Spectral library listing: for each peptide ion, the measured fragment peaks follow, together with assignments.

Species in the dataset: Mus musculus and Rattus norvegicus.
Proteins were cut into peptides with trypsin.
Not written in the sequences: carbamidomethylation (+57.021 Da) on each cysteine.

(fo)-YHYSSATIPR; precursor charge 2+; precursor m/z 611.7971
101.0720: 0.012
102.0557: 0.012
110.0715: 0.774 <H immonium>
112.0873: 0.015 <R-NH3 immonium>
116.0707: 0.012
120.0805: 0.018
129.1021: 0.034
130.0861: 0.014
136.0756: 0.066 <Y immonium>
140.0818: 0.014
158.0925: 0.011 <y1-NH3+>
175.1190: 0.080 <y1+>
187.1427: 0.015
210.0255: 0.014
211.8428: 0.024
212.1386: 0.014
242.1160: 0.011
255.1449: 0.174 <y2-NH3+>
272.1716: 0.204 <y2+>
273.1343: 0.154
283.1187: 0.048
301.1293: 0.478 <a2+>
311.1132: 0.268 <b2-H2O+>
329.1236: 0.972 <b2+>
347.1562: 0.022 <int. SSAT>
368.2318: 0.014 <y3-NH3+>
385.2545: 0.047 <y3+>
398.1463: 0.016
424.2190: 0.012
446.1826: 0.021
464.1938: 0.045 <a3+>
467.5638: 0.012
474.1796: 0.050 <b3-H2O+>
486.2994: 0.071 <y4+>
492.1891: 0.124 <b3+>
512.2516: 0.018
516.2660: 0.052 <y9++>
521.2585: 0.389
557.3420: 0.085 <y5+>
558.3353: 0.012
561.2089: 0.046 <b4-H2O+>
579.2190: 0.056 <b4+>
580.2839: 0.015
593.7828: 0.031
602.7902: 0.269 <precursor-H2O++>
605.2951: 0.017
630.2305: 0.020
644.3705: 0.240 <y6+>
648.2399: 0.026 <b5-H2O+>
649.2538: 0.013
687.3771: 0.016
713.3918: 0.037 <y7-H2O+>
719.2743: 0.021 <b6-H2O+>
731.4035: 0.899 <y7+>
802.3080: 0.023
820.3207: 0.070 <b7-H2O+>
821.3339: 0.022
840.3867: 0.013
850.4376: 0.020
876.4522: 0.057 <y8-H2O+>
894.4664: 1.000 <y8+>
904.4519: 0.031
905.4341: 0.014
1025.9712: 0.012
How sure: fairly high

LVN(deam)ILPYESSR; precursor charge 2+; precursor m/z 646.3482
110.0715: 0.039
120.0808: 0.141
134.0914: 0.028
136.0755: 0.030 <Y immonium>
159.0911: 0.049
166.0857: 0.041
175.1187: 0.067 <y1+>
177.1016: 0.064
183.1118: 0.028
185.1649: 0.473 <a2+>
199.1817: 0.050 <int. IL-CO>
201.1229: 0.098 <int. N(deam)I-CO>
213.1595: 0.203 <b2+>
223.1082: 0.033
227.1753: 0.054 <int. IL>
228.1334: 0.033
229.1198: 0.042 <int. N(deam)I>
233.1281: 0.042
256.1284: 0.058
270.4620: 0.029
272.1698: 0.029
302.8088: 0.076
327.2028: 0.113
328.1862: 0.499 <b3+>
342.2024: 0.066 <int. N(deam)IL>
349.1848: 0.050 <y3+>
369.6717: 0.033 <y6++>
384.2777: 0.031
396.2501: 0.037
413.2773: 0.129 <a4+>
441.2714: 0.143 <b4+>
567.6112: 0.029
571.0267: 0.029
641.2850: 0.040 <y5+>
677.1557: 0.033
720.3243: 0.055 <y6-H2O+>
721.3131: 0.084 <y6-NH3+>
738.3401: 1.000 <y6+>
851.4234: 0.344 <y7+>
874.4555: 0.038
923.4970: 0.083
964.4956: 0.131 <y8+>
1078.5703: 0.037
1079.5439: 0.410 <y9+>
1080.5286: 0.100
How sure: high

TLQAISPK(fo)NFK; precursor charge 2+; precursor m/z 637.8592
101.0712: 0.486 <Q immonium>
102.0554: 0.077
110.0713: 0.129
115.0870: 0.057
120.0809: 0.478 <F immonium>
129.1024: 0.236 <y1-H2O+>
130.0864: 0.060 <y1-NH3+>
133.0861: 0.105
136.0756: 0.142
143.1181: 0.061
147.1129: 0.159 <y1+>
155.0816: 0.076
159.0917: 0.114
172.1086: 0.100 <int. QA-CO>
173.1290: 0.097 <int. IS-CO>
175.1193: 0.137
182.0927: 0.079
183.1492: 0.079
185.0913: 0.063 <int. SP>
187.1440: 1.000 <a2+>
187.1626: 0.054
200.1033: 0.163 <int. QA>
201.1243: 0.091 <int. IS>
210.0257: 0.062
215.1386: 0.278 <b2+>
242.1504: 0.089 <int. LQ>
244.1660: 0.082
254.1502: 0.105 <int. PK(fo)>
268.1652: 0.074
274.1877: 0.124
294.1819: 0.067 <y2+>
296.1607: 0.083
313.1868: 0.086 <int. LQA>
341.1834: 0.104 <int. SPK(fo)>
343.1968: 0.191 <b3+>
356.7203: 0.137
368.1932: 0.103 <int. PK(fo)N>
375.2032: 0.059
396.2248: 0.067 <b4-H2O+>
408.2236: 0.168 <y3+>
414.2351: 0.153 <b4+>
455.2241: 0.059 <int. SPK(fo)N>
502.2982: 0.139
515.2638: 0.060 <int. PK(fo)NF>
521.7830: 0.135 <y9-H2O++>
522.2941: 0.144
552.2543: 0.056
564.3118: 0.056 <y4+>
602.2965: 0.051
615.3807: 0.090
644.3443: 0.108 <y5-NH3+>
657.3233: 0.068
661.3664: 0.484 <y5+>
712.4339: 0.369
730.3967: 0.054 <y6-H2O+>
748.3960: 0.553 <y6+>
861.4794: 0.160 <y7+>
862.4839: 0.219
932.5201: 0.204 <y8+>
933.5219: 0.258
1043.5571: 0.094 <y9-NH3+>
1044.5643: 0.121 <y9-NH3+ isotope>
1060.5767: 0.059 <y9+>
1061.5863: 0.072 <y9+ isotope>
How sure: fairly high